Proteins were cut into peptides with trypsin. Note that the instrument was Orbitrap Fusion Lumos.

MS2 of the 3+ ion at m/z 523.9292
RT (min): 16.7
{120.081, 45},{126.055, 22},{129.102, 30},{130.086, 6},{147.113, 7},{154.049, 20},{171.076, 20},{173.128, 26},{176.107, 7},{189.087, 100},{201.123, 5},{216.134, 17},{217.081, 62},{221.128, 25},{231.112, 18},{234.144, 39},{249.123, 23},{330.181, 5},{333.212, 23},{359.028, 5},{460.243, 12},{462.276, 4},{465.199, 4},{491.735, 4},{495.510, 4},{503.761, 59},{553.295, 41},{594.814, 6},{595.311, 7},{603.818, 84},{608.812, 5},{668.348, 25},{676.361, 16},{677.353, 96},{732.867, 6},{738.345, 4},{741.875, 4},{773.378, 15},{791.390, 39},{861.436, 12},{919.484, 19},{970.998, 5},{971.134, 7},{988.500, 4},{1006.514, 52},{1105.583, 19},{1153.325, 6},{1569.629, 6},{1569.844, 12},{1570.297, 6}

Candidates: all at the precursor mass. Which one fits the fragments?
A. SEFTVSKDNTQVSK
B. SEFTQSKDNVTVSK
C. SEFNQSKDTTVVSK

A, sequence SEFTVSKDNTQVSK. Matched b and y ions: 16 for A, 10 for B and 7 for C.

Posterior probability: 99%
Peak labels:
120.081  Imm-F
129.102  y1-H2O
130.086  y1-NH3
147.113  y1
173.128  int TV-CO
189.087  a2
201.123  int TV
216.134  y2-H2O
217.081  b2
221.128  int FT-CO
231.112  int FT-H2O
234.144  y2
249.123  int FT
333.212  y3
460.243  y8++
465.199  b4
503.761  y9++
553.295  y10++
594.814  y11-H2O++
595.311  y11-NH3++
603.818  y11++
668.348  y12-H2O++
676.361  y6
677.353  y12++
732.867  y13-H2O++
741.875  y13++
773.378  y7-H2O
791.390  y7
919.484  y8
988.500  y9-H2O
1006.514  y9
1105.583  y10